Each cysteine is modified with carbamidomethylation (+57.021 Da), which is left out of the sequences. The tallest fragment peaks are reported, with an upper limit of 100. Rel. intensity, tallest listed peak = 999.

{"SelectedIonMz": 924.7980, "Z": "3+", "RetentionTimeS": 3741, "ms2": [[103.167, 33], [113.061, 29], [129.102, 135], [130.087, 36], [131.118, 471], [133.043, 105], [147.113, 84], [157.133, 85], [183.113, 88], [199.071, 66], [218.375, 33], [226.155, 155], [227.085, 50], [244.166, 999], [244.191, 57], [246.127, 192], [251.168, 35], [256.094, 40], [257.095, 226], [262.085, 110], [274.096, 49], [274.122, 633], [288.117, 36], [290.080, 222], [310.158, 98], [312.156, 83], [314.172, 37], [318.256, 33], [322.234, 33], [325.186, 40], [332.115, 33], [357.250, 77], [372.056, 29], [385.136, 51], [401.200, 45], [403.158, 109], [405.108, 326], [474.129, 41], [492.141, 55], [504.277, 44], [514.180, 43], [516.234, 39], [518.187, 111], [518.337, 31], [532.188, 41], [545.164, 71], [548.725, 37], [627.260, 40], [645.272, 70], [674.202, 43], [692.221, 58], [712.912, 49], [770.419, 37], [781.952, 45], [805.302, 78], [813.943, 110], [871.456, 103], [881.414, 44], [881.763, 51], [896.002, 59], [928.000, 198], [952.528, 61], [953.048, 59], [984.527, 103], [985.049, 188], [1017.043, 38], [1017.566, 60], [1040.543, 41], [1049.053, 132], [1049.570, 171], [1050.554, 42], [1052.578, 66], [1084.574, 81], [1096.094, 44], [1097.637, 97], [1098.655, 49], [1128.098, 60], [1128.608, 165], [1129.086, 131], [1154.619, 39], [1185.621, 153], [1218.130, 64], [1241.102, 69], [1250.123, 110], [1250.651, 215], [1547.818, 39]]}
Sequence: ICEDSAEILDSDVLDRPLNIM(ox)IPK [confident, 99%]
Modified residues: oxidation on M21
Calculated mass: 2771.3721 Da
Mass error: +0.0 ppm
Backbone bonds with an ion: 16 of 23
From protein: Transportin-1 (Tnpo1, Q8BFY9)
Protein's organism: Mus musculus
Neutral mass: 2771.372 Da
Order not fixed by the main ion series: I1-C2, V13-D15, R16-I20
Annotated peaks:
ion	m/z
y2	244.166
b2	274.122
int. CE	290.080
y16²⁺	928.000
a2	246.127
y2-H2O	226.155
y21²⁺	1185.621
y1-H2O	129.102
y18²⁺	1049.053
b4	518.187
y22²⁺	1250.123
int. CE-CO	262.085
y14²⁺	813.943
b3	403.158
imm C(cam)	133.043
y15²⁺	871.456
y17²⁺	984.527
y9	1097.637
y1	147.113
y19²⁺	1084.574
b7	805.302
y3	357.250
y22-H2O²⁺	1241.102
y19-CH4SO²⁺	1052.578
y22-CH4SO²⁺	1218.130
y20²⁺	1128.098
y16-CH4SO²⁺	896.002
y12²⁺	712.912
int. SAEI	401.200
y20-CH4SO²⁺	1096.094
y4	504.277
y18-NH3²⁺	1040.543
int. PLN	325.186
y13²⁺	770.419
int. SAE	288.117
y1-NH3	130.087

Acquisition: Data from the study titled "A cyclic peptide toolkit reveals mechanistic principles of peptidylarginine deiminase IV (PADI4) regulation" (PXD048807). Biological source: Mus musculus. Experimental condition: strain: E14 mouse embryonic stem cells; material: cell lysate; genotype: stable expression of human PADI4; extract: cyclic peptide pull-down. Proteolysis was carried out with trypsin. The measurements used Q Exactive as the mass spectrometer and HCD for fragmentation.